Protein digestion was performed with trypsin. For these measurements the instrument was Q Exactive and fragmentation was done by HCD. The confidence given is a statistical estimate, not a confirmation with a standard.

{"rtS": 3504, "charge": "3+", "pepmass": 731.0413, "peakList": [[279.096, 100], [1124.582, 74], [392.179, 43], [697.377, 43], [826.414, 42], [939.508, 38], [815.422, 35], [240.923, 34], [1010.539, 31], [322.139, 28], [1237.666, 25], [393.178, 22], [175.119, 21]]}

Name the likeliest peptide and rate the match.
#1 YDIAVTGYALNALEGHSQLR - almost certain, 99%

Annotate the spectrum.
175.119: y1+ | 279.096: b2+ | 322.139: internal-TGY | 392.179: b3+ | 393.178: internal-TGYA | 697.377: y6+ | 815.422: y15++ | 826.414: y7+ | 939.508: y8+ | 1010.539: y9+ | 1124.582: y10+ | 1237.666: y11+

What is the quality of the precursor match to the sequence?
Referenced to the computed m/z of 731.0429, the error is -2.2 ppm.

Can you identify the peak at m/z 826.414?
For m/z 826.414, the assignment is y7+: the last 7 residues (EGHSQLR), charge 1+.